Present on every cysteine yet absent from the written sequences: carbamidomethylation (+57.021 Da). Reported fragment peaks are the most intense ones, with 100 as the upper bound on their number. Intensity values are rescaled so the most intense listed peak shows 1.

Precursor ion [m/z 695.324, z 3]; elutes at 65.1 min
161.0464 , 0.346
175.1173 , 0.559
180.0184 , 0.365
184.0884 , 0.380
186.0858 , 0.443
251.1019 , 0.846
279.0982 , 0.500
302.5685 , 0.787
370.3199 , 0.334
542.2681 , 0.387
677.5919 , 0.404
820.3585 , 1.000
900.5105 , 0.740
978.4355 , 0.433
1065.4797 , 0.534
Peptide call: ANISNVCFLSSAGCDLAER - very likely
Formula: C85H138N26O31S2 | Theoretical neutral mass: 2082.9463 Da | Bond coverage: 5 of 18 | From protein: NmrA-like domain-containing protein (ASPBRDRAFT_208055, A0A1L9UF33) | Location: 104-122 | Organism: Aspergillus brasiliensis | Order not shown by the fragments: A1-N2, I3-L9, S11-A12, G13-E18
Fragment annotation:
175.12 y1
186.09 b2
820.36 y7
978.44 y9
1065.48 y10

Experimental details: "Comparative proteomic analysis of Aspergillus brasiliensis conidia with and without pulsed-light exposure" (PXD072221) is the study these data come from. The analysed material came from Aspergillus brasiliensis CBS 101740. Sample conditions: strain: CBS 101740; material: conidia; treatment: pulsed light; dose: 1.24 J/cm2. The proteins were cleaved with trypsin. Spectra were acquired on Q Exactive HF.